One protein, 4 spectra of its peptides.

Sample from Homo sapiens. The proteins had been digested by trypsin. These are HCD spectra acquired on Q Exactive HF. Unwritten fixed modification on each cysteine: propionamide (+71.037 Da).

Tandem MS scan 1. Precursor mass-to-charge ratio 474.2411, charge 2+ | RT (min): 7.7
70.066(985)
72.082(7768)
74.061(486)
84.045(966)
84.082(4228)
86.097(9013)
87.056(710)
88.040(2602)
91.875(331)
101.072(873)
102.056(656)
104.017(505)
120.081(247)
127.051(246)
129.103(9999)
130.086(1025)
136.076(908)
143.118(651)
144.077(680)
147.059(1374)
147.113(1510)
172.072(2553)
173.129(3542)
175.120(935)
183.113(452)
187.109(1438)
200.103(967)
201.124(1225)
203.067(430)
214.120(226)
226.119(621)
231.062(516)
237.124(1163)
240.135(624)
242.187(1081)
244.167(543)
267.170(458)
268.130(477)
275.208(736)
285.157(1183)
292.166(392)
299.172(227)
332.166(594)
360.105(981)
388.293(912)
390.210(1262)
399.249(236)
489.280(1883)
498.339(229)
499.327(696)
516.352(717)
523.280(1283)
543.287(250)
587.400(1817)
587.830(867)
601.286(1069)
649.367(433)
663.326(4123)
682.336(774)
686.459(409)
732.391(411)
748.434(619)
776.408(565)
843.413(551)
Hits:
  NGLCVNTR (prob. 99%)
Fragment assignments: 175.120: y1, 390.210: y3, 489.280: y4, 663.326: y5, 332.166: y5 2+, 776.408: y6, 172.072: b2, 285.157: b3, 268.130: b3-NH3, 87.056: a1, 144.077: a2, 72.082: imm(V), 74.061: imm(T), 86.097: imm(L/I)

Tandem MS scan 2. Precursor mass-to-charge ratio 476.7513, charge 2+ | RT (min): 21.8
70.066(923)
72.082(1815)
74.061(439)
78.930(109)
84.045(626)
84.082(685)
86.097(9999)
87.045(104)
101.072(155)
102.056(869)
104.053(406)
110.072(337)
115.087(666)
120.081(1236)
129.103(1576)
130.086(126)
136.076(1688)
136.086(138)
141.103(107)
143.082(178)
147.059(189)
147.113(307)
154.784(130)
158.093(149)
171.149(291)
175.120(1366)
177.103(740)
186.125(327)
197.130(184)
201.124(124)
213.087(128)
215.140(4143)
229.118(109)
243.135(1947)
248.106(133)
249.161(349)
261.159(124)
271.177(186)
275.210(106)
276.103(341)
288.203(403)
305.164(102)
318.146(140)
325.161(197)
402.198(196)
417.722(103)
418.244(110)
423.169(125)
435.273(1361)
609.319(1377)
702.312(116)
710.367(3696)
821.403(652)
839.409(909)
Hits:
  LETCFLR (prob. 99%)
Fragment assignments: 175.120: y1, 288.203: y2, 435.273: y3, 609.319: y4, 305.164: y4 2+, 710.367: y5, 839.409: y6, 243.135: b2, 158.093: y1-NH3, 271.177: y2-NH3, 418.244: y3-NH3, 821.403: y6-H2O, 215.140: a2, 248.106: internal TC-CO, 261.159: internal FL, 276.103: internal TC, 423.169: internal TCF, 74.061: imm(T), 84.045: imm(E-H2O), 86.097: imm(L/I), 102.056: imm(E), 120.081: imm(F)

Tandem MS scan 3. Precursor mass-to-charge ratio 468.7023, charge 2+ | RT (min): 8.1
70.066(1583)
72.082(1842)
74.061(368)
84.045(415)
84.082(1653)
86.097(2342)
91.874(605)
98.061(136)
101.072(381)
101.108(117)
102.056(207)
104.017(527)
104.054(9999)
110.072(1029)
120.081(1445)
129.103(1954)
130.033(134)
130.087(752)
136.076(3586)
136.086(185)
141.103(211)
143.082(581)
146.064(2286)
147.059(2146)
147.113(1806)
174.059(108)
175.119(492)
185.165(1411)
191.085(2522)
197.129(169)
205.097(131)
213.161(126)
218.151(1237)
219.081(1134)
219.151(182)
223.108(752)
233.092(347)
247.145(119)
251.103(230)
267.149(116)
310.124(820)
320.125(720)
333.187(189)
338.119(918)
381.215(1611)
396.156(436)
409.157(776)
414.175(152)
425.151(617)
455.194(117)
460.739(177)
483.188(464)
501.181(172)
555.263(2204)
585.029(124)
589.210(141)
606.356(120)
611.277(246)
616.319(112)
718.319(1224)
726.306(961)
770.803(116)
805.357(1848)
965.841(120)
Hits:
  MSYCYAK (prob. 99%)
Fragment assignments: 147.113: y1, 218.151: y2, 381.215: y3, 555.263: y4, 718.319: y5, 805.357: y6, 219.081: b2, 129.103: y1-H2O, 130.087: y1-NH3, 191.085: a2, 223.108: internal SY-CO, 233.092: internal SY-H2O, 251.103: internal SY, 310.124: internal YC-CO, 338.119: internal YC, 409.157: internal CYA, 425.151: internal SYC, 501.181: internal YCY, 84.082: imm(K-NH3), 101.108: imm(K), 104.054: imm(M), 136.076: imm(Y)

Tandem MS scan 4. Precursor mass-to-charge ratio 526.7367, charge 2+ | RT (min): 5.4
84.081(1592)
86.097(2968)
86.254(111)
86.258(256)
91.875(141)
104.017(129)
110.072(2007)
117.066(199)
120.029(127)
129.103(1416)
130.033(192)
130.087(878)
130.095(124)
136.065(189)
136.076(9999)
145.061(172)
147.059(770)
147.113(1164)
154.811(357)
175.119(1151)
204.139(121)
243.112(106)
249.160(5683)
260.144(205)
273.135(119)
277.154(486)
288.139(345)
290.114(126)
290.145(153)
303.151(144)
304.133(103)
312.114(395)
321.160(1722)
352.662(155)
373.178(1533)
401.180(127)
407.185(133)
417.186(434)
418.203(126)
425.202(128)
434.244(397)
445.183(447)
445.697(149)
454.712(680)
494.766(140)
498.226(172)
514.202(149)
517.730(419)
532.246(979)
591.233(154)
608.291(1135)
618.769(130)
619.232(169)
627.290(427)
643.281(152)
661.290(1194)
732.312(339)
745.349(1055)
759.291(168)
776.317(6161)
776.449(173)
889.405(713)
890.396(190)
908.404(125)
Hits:
  GSYHCICK (prob. 99%)
Fragment assignments: 147.113: y1, 321.160: y2, 434.244: y3, 608.291: y4, 745.349: y5, 373.178: y5 2+, 454.712: y6 2+, 498.226: y7 2+, 145.061: b2, 445.183: b4, 619.232: b5, 732.312: b6, 129.103: y1-H2O, 130.087: y1-NH3, 303.151: y2-H2O, 304.133: y2-NH3, 290.114: b3-H2O, 117.066: a2, 417.186: a4, 591.233: a5, 517.730: precursor-H2O 2+, 260.144: internal CI-CO, 288.139: internal CI, 312.114: internal HC, 84.081: imm(K-NH3), 86.097: imm(L/I), 110.072: imm(H), 136.076: imm(Y)
Probably mixed in: YIDENQDR, charge 2, m/z 526.74; its peaks: 175.119: y1, 277.154: b2, 290.145: y2, 418.203: y3, 532.246: y4, 661.290: y5, 776.317: y6, 889.405: y7

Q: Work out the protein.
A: Fibrillin-1 (FBN1, P35555).